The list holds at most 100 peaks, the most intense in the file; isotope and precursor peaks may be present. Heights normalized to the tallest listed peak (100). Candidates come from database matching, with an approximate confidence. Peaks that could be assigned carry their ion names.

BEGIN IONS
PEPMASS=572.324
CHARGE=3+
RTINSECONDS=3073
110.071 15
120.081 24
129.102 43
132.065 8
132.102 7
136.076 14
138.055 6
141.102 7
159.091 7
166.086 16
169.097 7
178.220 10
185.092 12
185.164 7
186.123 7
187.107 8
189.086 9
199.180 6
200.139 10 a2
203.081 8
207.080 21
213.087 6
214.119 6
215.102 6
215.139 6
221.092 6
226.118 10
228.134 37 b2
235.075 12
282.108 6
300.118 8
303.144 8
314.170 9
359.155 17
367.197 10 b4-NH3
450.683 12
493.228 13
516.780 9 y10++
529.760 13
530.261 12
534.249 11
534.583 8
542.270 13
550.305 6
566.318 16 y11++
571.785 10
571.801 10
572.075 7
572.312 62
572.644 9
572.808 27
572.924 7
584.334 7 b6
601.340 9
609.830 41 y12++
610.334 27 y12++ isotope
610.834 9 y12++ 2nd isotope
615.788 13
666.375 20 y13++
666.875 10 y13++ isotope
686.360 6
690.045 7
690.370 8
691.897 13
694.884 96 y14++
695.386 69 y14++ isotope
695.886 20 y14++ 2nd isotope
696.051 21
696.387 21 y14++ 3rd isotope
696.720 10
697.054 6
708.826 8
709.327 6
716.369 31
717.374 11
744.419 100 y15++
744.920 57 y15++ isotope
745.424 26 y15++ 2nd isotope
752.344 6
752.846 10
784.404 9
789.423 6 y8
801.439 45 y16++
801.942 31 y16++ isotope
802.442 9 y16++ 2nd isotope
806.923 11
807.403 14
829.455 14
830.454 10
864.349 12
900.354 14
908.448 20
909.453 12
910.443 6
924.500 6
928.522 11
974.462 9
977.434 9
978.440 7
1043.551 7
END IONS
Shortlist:
1. INVGLSVSRVGSAAQTR	99%
Modified residues: none | Taxon: Homo sapiens | Observed mass: 1713.950 Da | Order not shown by the fragments: S8-R9, V10-R17

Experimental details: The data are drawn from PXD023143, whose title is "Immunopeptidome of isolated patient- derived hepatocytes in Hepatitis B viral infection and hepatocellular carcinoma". Source species: Homo sapiens. Sample conditions: extract: HLA-I bound peptides (immunoprecipitation). Which protease was used? None; the peptides were measured undigested. Spectra from Orbitrap Fusion Lumos, fragmentation method HCD.